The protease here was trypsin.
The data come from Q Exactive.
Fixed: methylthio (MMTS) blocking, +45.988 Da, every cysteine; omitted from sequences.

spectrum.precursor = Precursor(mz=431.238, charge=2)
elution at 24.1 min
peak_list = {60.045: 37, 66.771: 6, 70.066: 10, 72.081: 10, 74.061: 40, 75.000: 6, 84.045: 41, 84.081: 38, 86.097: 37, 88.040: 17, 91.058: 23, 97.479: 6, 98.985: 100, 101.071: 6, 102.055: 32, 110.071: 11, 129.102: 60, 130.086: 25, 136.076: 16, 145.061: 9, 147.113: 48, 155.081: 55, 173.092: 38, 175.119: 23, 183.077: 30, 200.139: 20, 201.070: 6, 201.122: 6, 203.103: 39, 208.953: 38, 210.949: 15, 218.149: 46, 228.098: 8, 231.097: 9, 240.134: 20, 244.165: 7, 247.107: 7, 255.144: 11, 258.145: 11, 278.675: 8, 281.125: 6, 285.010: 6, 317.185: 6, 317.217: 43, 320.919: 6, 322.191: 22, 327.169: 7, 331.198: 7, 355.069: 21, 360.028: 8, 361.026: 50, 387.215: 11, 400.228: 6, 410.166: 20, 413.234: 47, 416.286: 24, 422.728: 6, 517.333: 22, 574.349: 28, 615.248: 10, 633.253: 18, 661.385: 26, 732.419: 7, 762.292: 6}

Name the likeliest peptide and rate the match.
EASGTVVAK (99%)

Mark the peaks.
129.102	y(1)-H2O
147.113	y(1)
218.149	y(2)
317.217	y(3)
84.045	imm. E-H2O
74.061	imm. T
84.081	imm. K-NH3
173.092	a(2)
60.045	imm. S
102.055	a(1)
183.077	b(2)-H2O
574.349	y(6)
661.385	y(7)
130.086	y(1)-NH3
416.286	y(4)
322.191	y(7)-H2O²⁺
517.333	y(5)
240.134	internal GTV-H2O
200.139	y(2)-H2O
258.145	internal GTV
72.081	imm. V
278.675	y(6)-H2O²⁺
331.198	y(7)²⁺
732.419	y(8)
422.728	p-NH3²⁺
201.122	y(2)-NH3

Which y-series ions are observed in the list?
y1, y2, y3, y4, y5, y6, y7 and y8.

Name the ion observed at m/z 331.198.
The ion observed at m/z 331.198 is y(7)²⁺. It represents the last 7 residues (SGTVVAK), charge 2+.

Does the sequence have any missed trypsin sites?
No missed cleavages.